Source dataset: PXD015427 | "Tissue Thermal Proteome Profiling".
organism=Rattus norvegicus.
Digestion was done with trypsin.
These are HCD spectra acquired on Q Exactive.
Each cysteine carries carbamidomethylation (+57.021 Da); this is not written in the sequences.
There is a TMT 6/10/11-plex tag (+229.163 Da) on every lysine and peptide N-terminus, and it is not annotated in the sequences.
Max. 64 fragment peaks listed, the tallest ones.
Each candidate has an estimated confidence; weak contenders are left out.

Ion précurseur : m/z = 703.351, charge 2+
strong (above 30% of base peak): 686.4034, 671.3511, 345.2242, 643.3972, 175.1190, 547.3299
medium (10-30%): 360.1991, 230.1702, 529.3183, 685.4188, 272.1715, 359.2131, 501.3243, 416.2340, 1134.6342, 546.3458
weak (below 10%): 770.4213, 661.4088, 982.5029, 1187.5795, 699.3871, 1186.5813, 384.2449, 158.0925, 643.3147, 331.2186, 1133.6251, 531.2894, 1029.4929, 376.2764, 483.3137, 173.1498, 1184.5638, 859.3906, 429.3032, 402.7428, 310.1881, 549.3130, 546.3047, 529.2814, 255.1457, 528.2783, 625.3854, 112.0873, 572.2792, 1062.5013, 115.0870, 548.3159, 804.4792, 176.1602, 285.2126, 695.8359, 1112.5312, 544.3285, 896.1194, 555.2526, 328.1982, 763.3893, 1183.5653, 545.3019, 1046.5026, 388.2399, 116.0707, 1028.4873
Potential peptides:
1. M[+15.9949]AVSEAPDGQR: 90%
Molecular formula: C54[13C]4H97N16[15N]O21S
Theoretical neutral mass: 1404.6870 Da
Share of listed intensity explained: 33%
Bonds covered: 6 of 10
Species: Rattus norvegicus
Order taken from the database: A2-V3, S4-E5, P7-D8, G9-Q10
Identified fragments: 112.0873 (R-NH3 immonium) | 158.0925 (y1-NH3) | 175.1190 (y1) | 230.1702 (intact tag) | 360.1991 (y3) | 384.2449 (b2-CH4SO) | 483.3137 (b3-CH4SO) | 555.2526 (y5-NH3) | 572.2792 (y5) | 643.3147 (y6) | 671.3511 (prec-CH4SO 2+) | 699.3871 (b5-CH4SO) | 763.3893 (b5) | 770.4213 (b6-CH4SO) | 859.3906 (y8) | 982.5029 (b8-CH4SO) | 1028.4873 (b8-H2O) | 1029.4929 (y10) | 1046.5026 (b8)